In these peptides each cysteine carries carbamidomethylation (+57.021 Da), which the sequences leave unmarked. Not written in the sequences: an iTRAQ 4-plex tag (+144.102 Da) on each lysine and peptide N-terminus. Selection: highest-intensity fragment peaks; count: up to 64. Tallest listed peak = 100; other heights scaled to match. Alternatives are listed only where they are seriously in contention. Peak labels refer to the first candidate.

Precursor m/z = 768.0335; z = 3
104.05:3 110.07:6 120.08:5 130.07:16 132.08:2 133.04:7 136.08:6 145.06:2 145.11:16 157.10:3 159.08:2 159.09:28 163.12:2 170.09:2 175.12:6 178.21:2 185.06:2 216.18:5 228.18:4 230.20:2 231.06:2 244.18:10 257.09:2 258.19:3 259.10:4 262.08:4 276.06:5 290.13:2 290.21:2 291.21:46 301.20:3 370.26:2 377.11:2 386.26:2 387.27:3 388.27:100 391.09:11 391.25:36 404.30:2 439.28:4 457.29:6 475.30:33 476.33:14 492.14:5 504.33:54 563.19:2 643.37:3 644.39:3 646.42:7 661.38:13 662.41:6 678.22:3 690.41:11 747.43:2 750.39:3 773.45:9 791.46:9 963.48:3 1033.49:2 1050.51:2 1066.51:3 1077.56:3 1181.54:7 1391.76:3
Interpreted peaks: y1 291.21, y2 388.27, y3 475.30, y4 661.38, y7 963.48, y8 1050.51, b1 244.18, b2 391.25, b3 504.33, b4 690.41, b5 791.46, b7 1066.51, b8 1181.54, y2-H2O 370.26, y3-H2O 457.29, y4-H2O 643.37, y8-NH3 1033.49, b5-H2O 773.45, a1 216.18, a3 476.33, a4 662.41, int. SG 145.06, int. AS 159.08, int. DD 231.06, int. SGN 259.10, int. TC 262.08, int. CD 276.06, int. TCD 377.11, int. CDD 391.09, int. TCDD 492.14, int. WTCD 563.19, immonium M 104.05, immonium F 120.08, immonium C(cam) 133.04, immonium W 159.09, intact tag 145.11
Top candidate: VFIWTCDDASGNMWSPK
Estimated probability: 0.99
Mods: only the fixed ones
Calculated mass: 2301.0802 Da
Precursor mass error: -0.7 ppm
Matched intensity: 82%
Backbone bonds with an ion: 13 of 16
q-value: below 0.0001
Protein's organism: Mus musculus

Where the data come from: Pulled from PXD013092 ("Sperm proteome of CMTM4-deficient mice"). Origin (species): Mus musculus. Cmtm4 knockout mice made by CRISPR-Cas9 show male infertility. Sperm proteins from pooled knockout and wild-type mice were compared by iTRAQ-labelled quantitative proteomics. Recorded for this sample: material: sperm; itraq mix: Cmtm4 knockout and wild type. The peptides come from proteins digested with trypsin. Source instrument: Q Exactive.